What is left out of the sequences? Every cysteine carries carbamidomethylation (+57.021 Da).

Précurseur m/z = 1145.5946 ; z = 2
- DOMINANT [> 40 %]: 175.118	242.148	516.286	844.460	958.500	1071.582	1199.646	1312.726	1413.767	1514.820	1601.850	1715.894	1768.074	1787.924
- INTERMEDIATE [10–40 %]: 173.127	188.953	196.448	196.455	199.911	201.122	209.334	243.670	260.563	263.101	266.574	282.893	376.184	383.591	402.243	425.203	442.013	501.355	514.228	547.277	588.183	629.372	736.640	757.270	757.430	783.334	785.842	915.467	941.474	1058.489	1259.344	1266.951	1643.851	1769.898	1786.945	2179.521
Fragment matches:
m/z 175.118: y1+
m/z 402.243: y3+
m/z 516.286: y4+
m/z 629.372: y5+
m/z 757.430: y6+
m/z 844.460: y7+
m/z 958.500: y8+
m/z 1071.582: y9+
m/z 1199.646: y10+
m/z 1312.726: y11+
m/z 1413.767: y12+
m/z 1514.820: y13+
m/z 1601.850: y14+
m/z 1715.894: y15+
m/z 1786.945: y16+
m/z 263.101: b2+
m/z 376.184: b3+
m/z 941.474: y8-NH3+
m/z 1769.898: y16-NH3+
m/z 242.148: IQ internal
Top hit: FDIQANSTTLQLNSQLNNIR - confident
Chemical formula: C97H160N30O34; Calculated monoisotopic mass: 2289.1713 Da; Explained intensity: 59%; Backbone bonds with an ion: 17 of 19; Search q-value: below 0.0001; Protein: Multivesicular body subunit 12A (mvb12a, A0A671WEV6)

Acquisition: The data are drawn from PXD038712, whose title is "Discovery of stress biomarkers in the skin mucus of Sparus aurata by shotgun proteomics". The sample under study is from Sparus aurata. The sample: material: skin mucus; treatment: repeated net-handling. The proteins had been digested by trypsin. Source instrument: Q Exactive.